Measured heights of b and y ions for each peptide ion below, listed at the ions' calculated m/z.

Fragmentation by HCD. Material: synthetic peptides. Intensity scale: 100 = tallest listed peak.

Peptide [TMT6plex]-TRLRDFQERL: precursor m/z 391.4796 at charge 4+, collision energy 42
132.10 (24) [y1] 244.16 (85) [b2++] 252.84 (29) [b4+++] 288.20 (47) [y2] 291.18 (100) [b5+++]
331.22 (32) [b1] 378.76 (12) [b4++] 382.89 (9) [b7+++] 417.25 (62) [y3] 436.27 (18) [b5++]
482.25 (29) [y7++] 509.80 (41) [b6++] 545.30 (29) [y4] 600.40 (21) [b3] 638.35 (21) [b8++]
692.37 (29) [y5] 807.40 (12) [y6]

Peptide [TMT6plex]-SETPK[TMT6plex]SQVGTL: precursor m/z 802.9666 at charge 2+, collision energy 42
132.10 (4) [y1] 233.15 (8) [y2] 290.17 (1) [y3] 317.20 (45) [b1] 446.24 (100) [b2]
501.31 (24) [b5++] 529.82 (2) [y8++] 544.82 (41) [b6++] 547.29 (79) [b3] 608.85 (89) [b7++]
658.38 (20) [b8++] 686.90 (21) [b9++] 737.42 (6) [b10++] 961.59 (3) [y7] 1001.60 (3) [b5]
1058.64 (24) [y8] 1088.64 (2) [b6] 1159.69 (11) [y9] 1288.73 (4) [y10] 1315.76 (1) [b8]

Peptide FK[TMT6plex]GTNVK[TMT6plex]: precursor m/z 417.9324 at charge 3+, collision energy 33
253.17 (4) [b2++] 376.28 (100) [y1] 475.34 (43) [y2] 505.33 (26) [b2] 552.86 (9) [y6++]
562.36 (7) [b3] 589.39 (30) [y3] 663.40 (10) [b4] 747.46 (4) [y5] 777.45 (4) [b5]

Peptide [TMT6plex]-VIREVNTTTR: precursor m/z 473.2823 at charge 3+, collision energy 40
175.12 (100) [y1] 276.17 (16) [y2] 299.72 (24) [b3++] 329.24 (66) [b1] 364.24 (15) [b4++]
377.21 (19) [y3] 413.77 (12) [b5++] 442.32 (39) [b2] 470.79 (31) [b6++] 478.26 (30) [y4]
488.76 (4) [y8++] 521.32 (13) [b7++] 545.30 (12) [y9++] 571.84 (9) [b8++] 592.30 (52) [y5]
622.36 (14) [b9++] 691.37 (25) [y6] 727.47 (1) [b4] 820.42 (26) [y7] 826.53 (2) [b5]
940.58 (3) [b6] 1089.60 (1) [y9]

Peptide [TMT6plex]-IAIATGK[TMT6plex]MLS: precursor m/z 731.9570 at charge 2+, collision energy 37
343.25 (80) [b1] 414.29 (100) [b2] 527.38 (64) [b3] 557.37 (46) [b7++] 598.41 (45) [b4]
622.89 (62) [b8++] 679.44 (48) [b9++] 699.46 (19) [b5] 707.43 (13) [y4] 756.48 (9) [b6]
764.45 (34) [y5] 865.50 (49) [y6] 936.54 (75) [y7] 1049.62 (39) [y8] 1120.66 (82) [y9]

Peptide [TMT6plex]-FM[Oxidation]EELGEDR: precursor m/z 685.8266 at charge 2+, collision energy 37
175.12 (100) [y1] 290.15 (59) [y2] 377.24 (27) [b1] 419.19 (2) [y3] 476.21 (10) [y4]
524.27 (3) [b2] 589.29 (44) [y5] 653.32 (16) [b3] 782.36 (12) [b4] 847.38 (12) [y7]
895.44 (4) [b5] 952.46 (3) [b6] 994.41 (2) [y8] 1081.51 (3) [b7] 1196.53 (3) [b8]

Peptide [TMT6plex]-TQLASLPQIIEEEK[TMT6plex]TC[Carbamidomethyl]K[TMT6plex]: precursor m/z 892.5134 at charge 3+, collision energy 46
331.22 (51) [b1] 376.28 (20) [y1] 459.28 (100) [b2] 497.81 (4) [y4++] 536.31 (22) [y2]
562.33 (3) [y5++] 572.36 (72) [b3] 626.85 (2) [y6++] 637.35 (20) [y3] 643.40 (82) [b4]
691.37 (1) [y7++] 730.43 (92) [b5] 843.51 (28) [b6] 917.01 (1) [y11++] 994.61 (5) [y4]
1068.63 (6) [b8] 1123.65 (4) [y5] 1252.70 (3) [y6] 1381.74 (3) [y7] 1494.82 (2) [y8]

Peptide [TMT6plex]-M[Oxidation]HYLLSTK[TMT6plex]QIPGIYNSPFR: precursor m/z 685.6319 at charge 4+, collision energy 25
339.17 (13) [b3++] 395.71 (24) [b4++] 419.24 (2) [y3] 452.25 (15) [b5++] 483.62 (17) [b8+++]
495.77 (4) [b6++] 506.27 (4) [y4] 514.26 (7) [b2] 525.77 (39) [y9++] 526.30 (93) [b9+++]
564.00 (52) [b10+++] 582.31 (2) [y10++] 615.35 (2) [b12+++] 620.32 (7) [y5] 650.71 (2) [y15+++]
677.33 (7) [b3] 724.92 (7) [b8++] 783.38 (11) [y6] 788.95 (15) [b9++] 824.97 (2) [y12++]
845.49 (43) [b10++] 875.50 (4) [y13++] 919.01 (13) [y14++] 922.53 (2) [b12++] 953.48 (7) [y8]
975.55 (13) [y15++] 979.07 (4) [b13++] 1032.10 (4) [y16++] 1050.54 (100) [y9] 1163.62 (2) [y10]

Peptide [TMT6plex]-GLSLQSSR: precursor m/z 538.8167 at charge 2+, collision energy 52
175.12 (56) [y1] 262.15 (13) [y2] 287.19 (42) [b1] 349.18 (10) [y3] 400.28 (51) [b2]
477.24 (5) [y4] 487.31 (100) [b3] 590.33 (3) [y5] 600.39 (16) [b4] 677.36 (4) [y6]
728.45 (5) [b5] 790.44 (1) [y7]

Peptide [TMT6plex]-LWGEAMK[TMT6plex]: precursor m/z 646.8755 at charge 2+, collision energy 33
343.25 (100) [b1] 376.28 (33) [y1] 507.32 (22) [y2] 529.33 (33) [b2] 578.35 (33) [y3]
715.40 (33) [b4] 764.42 (44) [y5] 786.43 (11) [b5] 950.50 (67) [y6]

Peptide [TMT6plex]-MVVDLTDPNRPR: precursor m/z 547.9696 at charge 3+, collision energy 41
175.12 (12) [y1] 214.64 (2) [y3++] 271.66 (2) [y4++] 272.17 (12) [y2] 320.19 (100) [y5++]
361.21 (21) [b1] 377.70 (1) [y6++] 428.23 (1) [y7++] 428.27 (1) [y3] 460.28 (26) [b2]
484.77 (7) [y8++] 542.32 (3) [y4] 559.35 (11) [b3] 639.37 (16) [y5] 641.35 (1) [y11++]
674.37 (48) [b4] 754.40 (1) [y6] 787.46 (5) [b5] 855.44 (1) [y7] 888.51 (2) [b6]
1003.53 (9) [b7]

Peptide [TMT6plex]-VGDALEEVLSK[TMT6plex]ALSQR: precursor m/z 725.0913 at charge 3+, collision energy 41
175.12 (49) [y1] 303.18 (9) [y2] 329.24 (31) [b1] 386.26 (10) [b2] 390.21 (17) [y3]
466.30 (5) [y6++] 501.29 (100) [b3] 503.29 (16) [y4] 509.81 (10) [y7++] 566.36 (12) [y8++]
572.32 (56) [b4] 574.33 (22) [y5] 615.89 (19) [y9++] 680.41 (13) [y10++] 685.41 (48) [b5]
744.93 (9) [y11++] 800.47 (15) [b11++] 801.47 (11) [y12++] 814.45 (46) [b6] 835.99 (15) [b12++]
836.99 (36) [y13++] 892.53 (6) [b13++] 894.51 (4) [y14++] 923.02 (23) [y15++] 931.59 (8) [y6]
936.05 (3) [b14++] 943.49 (55) [b7] 1000.08 (16) [b15++] 1018.62 (26) [y7] 1042.56 (20) [b8]
1131.70 (21) [y8] 1155.65 (8) [b9] 1230.77 (11) [y9] 1242.68 (4) [b10] 1359.82 (10) [y10]
1488.86 (9) [y11] 1601.94 (3) [y12]

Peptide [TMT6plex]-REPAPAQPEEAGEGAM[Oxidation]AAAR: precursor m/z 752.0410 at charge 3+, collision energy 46
175.12 (90) [y1] 193.64 (12) [b1++] 246.16 (17) [y2] 258.16 (26) [b2++] 306.69 (22) [b3++]
317.19 (22) [y3] 342.21 (51) [b4++] 386.27 (58) [b1] 388.23 (46) [y4] 390.73 (100) [b5++]
426.25 (54) [b6++] 490.28 (85) [b7++] 515.31 (40) [b2] 535.27 (3) [y5] 538.81 (13) [b8++]
603.33 (30) [b9++] 606.30 (2) [y6] 612.37 (13) [b3] 663.32 (8) [y7] 667.85 (22) [b10++]
683.40 (47) [b4] 703.37 (8) [b11++] 731.88 (10) [b12++] 780.46 (12) [b5] 796.40 (10) [b13++]
824.91 (7) [b14++] 849.39 (6) [y9] 851.49 (52) [b6] 860.43 (3) [b15++] 920.43 (3) [y10]
979.55 (32) [b7] 1205.65 (3) [b9]

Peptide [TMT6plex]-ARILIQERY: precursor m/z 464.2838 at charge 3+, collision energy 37
182.08 (15) [y1] 229.16 (62) [b2++] 285.70 (5) [b3++] 301.21 (11) [b1] 338.18 (27) [y2]
342.24 (25) [b4++] 398.78 (34) [b5++] 457.31 (3) [b2] 462.81 (66) [b6++] 467.22 (23) [y3]
527.33 (64) [b7++] 570.39 (3) [b3] 595.28 (100) [y4] 683.48 (7) [b4] 708.37 (88) [y5]
796.56 (10) [b5] 821.45 (41) [y6] 924.62 (4) [b6] 934.54 (25) [y7] 1053.66 (4) [b7]